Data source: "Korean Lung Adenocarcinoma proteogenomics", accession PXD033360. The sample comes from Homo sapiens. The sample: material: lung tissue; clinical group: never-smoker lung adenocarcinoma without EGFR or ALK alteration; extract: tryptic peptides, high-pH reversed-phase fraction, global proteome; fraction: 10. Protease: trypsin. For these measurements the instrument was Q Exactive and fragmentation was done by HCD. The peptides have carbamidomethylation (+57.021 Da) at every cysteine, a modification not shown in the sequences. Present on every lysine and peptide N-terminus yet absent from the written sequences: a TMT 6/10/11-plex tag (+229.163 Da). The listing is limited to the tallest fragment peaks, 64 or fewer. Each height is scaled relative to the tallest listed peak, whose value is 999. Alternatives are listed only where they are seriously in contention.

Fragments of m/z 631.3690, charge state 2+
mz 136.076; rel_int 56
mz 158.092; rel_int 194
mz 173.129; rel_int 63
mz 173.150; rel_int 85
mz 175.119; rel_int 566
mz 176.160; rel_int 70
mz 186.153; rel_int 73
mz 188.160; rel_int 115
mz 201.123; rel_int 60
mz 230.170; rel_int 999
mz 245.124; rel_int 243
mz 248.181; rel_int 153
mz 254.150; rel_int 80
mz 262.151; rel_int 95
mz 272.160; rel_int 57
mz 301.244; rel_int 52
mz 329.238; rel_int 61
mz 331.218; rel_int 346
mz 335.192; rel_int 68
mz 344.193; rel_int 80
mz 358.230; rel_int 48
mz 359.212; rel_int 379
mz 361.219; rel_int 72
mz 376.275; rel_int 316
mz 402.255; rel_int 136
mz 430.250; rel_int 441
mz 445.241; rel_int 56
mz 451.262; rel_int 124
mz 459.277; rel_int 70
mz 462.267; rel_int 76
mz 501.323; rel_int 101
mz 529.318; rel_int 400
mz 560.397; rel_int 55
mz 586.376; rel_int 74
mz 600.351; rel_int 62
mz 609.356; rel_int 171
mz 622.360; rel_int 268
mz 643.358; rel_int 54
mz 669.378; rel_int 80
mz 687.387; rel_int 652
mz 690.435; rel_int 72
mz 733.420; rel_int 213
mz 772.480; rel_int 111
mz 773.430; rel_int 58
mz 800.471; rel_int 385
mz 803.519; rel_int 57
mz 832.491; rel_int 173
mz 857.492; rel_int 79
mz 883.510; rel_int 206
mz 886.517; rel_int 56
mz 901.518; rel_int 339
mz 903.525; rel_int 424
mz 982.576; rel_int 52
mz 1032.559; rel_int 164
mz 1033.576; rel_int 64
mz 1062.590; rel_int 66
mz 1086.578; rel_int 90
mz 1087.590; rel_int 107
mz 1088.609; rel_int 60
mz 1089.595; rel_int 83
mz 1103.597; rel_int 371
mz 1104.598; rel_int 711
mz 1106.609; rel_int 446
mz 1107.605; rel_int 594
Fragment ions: 175.119 -> y1 +R, 262.151 -> y2 +S, 361.219 -> y3 +V, 462.267 -> y4 +T, 733.420 -> y7 +TGI, 832.491 -> y8 +V, 903.525 -> y9 +A, 359.212 -> b1 +E, 430.250 -> b2 +A, 529.318 -> b3 +V, 687.387 -> b5 +TG, 800.471 -> b6 +I, 901.518 -> b7 +T, 158.092 -> y1-NH3, 245.124 -> y2-NH3, 344.193 -> y3-NH3, 445.241 -> y4-NH3, 669.378 -> b5-H2O, 883.510 -> b7-H2O, 982.576 -> b8-H2O, 331.218 -> a1, 402.255 -> a2, 501.323 -> a3, 772.480 -> a6, 622.360 -> p-H2O^2, 173.129 -> internal VT-CO, 201.123 -> internal VT, 254.150 -> internal AVT-H2O, 272.160 -> internal AVT, 230.170 -> cleaved tag
Hits:
* EAVTGITVSR	confident
Modifications: only the fixed ones
Mass error: -0.5 ppm
Backbone bonds with an ion: 8 of 9
Protein match: Protein FAN (NSMAF, Q92636)
Residues: 631-640
Species: Homo sapiens
Observed mass: 1260.723 Da
Order not shown by the fragments: T4-G5